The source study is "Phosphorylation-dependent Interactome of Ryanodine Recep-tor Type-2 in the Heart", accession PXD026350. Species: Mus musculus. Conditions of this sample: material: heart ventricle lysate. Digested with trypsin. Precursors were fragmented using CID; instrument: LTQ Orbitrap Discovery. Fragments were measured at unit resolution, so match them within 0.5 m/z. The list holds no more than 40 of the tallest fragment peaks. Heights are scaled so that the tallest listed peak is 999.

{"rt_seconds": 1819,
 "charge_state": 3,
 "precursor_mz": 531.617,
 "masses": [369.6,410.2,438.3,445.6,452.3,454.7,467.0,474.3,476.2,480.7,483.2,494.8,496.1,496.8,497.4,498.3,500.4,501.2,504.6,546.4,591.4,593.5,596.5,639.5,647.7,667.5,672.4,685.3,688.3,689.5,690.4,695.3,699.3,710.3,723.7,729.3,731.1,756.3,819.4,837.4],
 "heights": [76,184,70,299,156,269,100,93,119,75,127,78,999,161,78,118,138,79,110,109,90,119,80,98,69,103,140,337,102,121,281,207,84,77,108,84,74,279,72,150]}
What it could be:
#1 [Carbamidomethyl]-KSEIGIAM[Oxidation]GSGTAVAK (65%)
#2 KSE[Carbamidomethyl]IGIAM[Oxidation]GSGTAVAK (15%)
#3 K[Carbamidomethyl]SEIGIAM[Oxidation]GSGTAVAK (10%)
These differ only in where the modification sits.
Taxon: Mus musculus
Measured neutral mass: 1591.829 Da
Ions assigned, taking the likeliest candidate:
- y6+, 546.4
- y8+, 690.4
- y9+, 837.4
- y10++, 454.7
- y13++, 596.5
- b6+, 685.3
- b7+, 756.3
- b8++, 452.3
- b9++, 480.7
- b14++, 688.3
- b15++, 723.7
- y9-H2O+, 819.4
- b4-NH3+, 498.3